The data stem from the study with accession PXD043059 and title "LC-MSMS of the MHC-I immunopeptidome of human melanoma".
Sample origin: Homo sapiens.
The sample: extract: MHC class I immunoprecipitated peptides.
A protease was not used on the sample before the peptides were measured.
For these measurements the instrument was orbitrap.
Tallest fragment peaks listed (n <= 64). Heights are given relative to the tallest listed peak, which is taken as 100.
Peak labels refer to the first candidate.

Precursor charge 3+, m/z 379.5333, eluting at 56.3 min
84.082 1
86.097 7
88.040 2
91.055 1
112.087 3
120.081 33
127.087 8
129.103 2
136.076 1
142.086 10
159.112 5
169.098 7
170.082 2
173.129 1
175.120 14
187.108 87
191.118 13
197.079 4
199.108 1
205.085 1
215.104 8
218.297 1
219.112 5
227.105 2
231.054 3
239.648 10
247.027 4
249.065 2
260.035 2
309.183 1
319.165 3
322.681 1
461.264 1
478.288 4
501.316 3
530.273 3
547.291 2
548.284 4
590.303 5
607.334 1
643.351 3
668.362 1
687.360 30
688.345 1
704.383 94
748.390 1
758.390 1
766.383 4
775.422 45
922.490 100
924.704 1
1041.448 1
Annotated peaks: 175.120 (y1), 478.288 (y3), 239.648 (y3++), 607.334 (y4), 704.383 (y5), 775.422 (y6), 922.490 (y7), 215.104 (b2), 461.264 (y3-NH3), 590.303 (y4-NH3), 687.360 (y5-NH3), 758.390 (y6-NH3), 88.040 (a1), 187.108 (a2), 169.098 (internal AP), 191.118 (internal FA-CO), 199.108 (internal PE-CO), 219.112 (internal FA), 227.105 (internal PE), 530.273 (internal PEFR), 112.087 (imm. R-NH3), 120.081 (imm. F)
Possible identities:
  DVFAPEFRR (0.99)
Modifications: none | Elemental formula: C52H77N15O14 | Error: +0.6 ppm | Share of listed intensity explained: 85% | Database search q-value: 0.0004 | Source protein: WASH complex subunit 4 (WASHC4, Q2M389) | Organism: Homo sapiens | Observed mass: 1135.578 Da